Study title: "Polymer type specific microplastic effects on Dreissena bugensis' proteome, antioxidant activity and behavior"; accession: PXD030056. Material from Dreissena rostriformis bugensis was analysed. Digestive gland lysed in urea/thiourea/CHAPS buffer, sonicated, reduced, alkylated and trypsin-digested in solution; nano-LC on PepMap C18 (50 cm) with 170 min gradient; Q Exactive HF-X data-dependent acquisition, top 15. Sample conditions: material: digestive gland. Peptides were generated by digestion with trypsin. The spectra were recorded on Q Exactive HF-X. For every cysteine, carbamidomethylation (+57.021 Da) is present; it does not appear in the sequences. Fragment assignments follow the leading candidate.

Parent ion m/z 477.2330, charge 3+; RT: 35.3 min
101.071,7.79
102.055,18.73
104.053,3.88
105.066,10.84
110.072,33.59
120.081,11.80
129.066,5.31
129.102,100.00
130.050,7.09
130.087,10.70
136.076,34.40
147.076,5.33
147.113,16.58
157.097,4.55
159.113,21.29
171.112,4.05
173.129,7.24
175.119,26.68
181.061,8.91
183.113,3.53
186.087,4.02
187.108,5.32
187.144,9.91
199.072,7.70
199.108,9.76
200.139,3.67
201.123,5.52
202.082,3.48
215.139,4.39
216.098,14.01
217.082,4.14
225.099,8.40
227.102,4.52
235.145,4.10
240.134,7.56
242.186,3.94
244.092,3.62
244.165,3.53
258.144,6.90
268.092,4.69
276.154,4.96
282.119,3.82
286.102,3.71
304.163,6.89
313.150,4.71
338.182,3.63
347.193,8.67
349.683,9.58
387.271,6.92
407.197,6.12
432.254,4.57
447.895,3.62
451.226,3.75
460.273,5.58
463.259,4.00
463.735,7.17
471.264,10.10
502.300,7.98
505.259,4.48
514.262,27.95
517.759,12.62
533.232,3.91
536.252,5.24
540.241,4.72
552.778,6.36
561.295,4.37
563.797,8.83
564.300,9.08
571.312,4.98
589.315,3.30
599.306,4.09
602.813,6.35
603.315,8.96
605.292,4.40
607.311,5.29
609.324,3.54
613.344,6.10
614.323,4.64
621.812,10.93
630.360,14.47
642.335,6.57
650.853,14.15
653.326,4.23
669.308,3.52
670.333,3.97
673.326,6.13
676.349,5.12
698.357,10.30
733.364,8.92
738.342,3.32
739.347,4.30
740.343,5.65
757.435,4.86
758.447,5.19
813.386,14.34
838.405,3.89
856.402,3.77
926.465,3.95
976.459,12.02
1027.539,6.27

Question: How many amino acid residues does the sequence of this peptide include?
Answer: 12 residues long.

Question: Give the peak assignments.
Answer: y1 +R at 175.119; y2 +E at 304.163; y3 +K at 432.254; y4 +E at 561.295; y5 +H at 698.357; y5++ at 349.683; y6 +D at 813.386; y6++ at 407.197; y7 +I at 926.465; y7++ at 463.735; y8++ +T at 514.262; y9++ +V at 563.797; y10++ +S at 607.311; b1 +[+42.0106]-S at 130.050; b2 +S at 217.082; y8-H2O++ at 505.259; b2-H2O at 199.072; b3-H2O at 286.102; b6-H2O at 599.306; a1 at 102.055; imm H at 110.072; y9++ isotope at 564.300

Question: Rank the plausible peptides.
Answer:
  [+42.0106]-SSSVTIDHEKER: almost certain

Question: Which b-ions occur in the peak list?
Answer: b1 and b2.